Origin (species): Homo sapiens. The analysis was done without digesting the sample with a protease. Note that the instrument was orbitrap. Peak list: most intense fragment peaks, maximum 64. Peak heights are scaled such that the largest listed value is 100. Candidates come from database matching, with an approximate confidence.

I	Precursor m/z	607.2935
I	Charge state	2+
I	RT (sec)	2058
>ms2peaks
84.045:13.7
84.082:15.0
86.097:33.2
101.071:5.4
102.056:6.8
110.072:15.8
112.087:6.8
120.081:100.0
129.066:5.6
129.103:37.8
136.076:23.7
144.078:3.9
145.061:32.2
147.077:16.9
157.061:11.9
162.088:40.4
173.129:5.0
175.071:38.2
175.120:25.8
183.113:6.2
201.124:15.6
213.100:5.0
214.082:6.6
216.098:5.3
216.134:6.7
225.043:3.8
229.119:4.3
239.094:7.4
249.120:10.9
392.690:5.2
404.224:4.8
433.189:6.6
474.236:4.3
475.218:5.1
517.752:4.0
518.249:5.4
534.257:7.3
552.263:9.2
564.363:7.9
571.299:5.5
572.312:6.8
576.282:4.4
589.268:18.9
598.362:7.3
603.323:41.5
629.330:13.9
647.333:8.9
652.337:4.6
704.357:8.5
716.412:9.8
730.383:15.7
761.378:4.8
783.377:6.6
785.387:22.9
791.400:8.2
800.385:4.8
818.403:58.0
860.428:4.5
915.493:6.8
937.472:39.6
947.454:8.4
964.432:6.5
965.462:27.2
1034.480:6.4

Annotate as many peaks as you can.
162.09 is y2, 249.12 is y3, 175.07 is b2, 534.26 is b6, 647.33 is b7, 704.36 is b8, 761.38 is b9, 818.40 is b10, 965.46 is b11, 144.08 is y2-H2O, 157.06 is b2-H2O, 629.33 is b7-H2O, 800.39 is b10-H2O, 947.45 is b11-H2O, 474.24 is b11-H2O++, 1034.48 is b12-H2O, 517.75 is b12-H2O++, 518.25 is b12-NH3++, 147.08 is a2, 937.47 is a11, 145.06 is GS internal, 173.13 is SL-CO internal, 183.11 is SL-H2O internal, 201.12 is SL internal, 216.13 is SK internal, 84.08 is immonium K-NH3, 86.10 is immonium L/I, 120.08 is immonium F

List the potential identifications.
SSSKGSLGGGFSSG-(amid), 99%

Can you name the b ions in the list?
b2, b6, b7, b8, b9, b10 and b11.

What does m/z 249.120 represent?
m/z 249.120, ion y3, the last 3 residues (SSG), charge 1+.

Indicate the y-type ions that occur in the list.
y2 and y3.

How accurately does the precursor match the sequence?
The calculated m/z comes out at 607.2940, for an error of -0.8 ppm.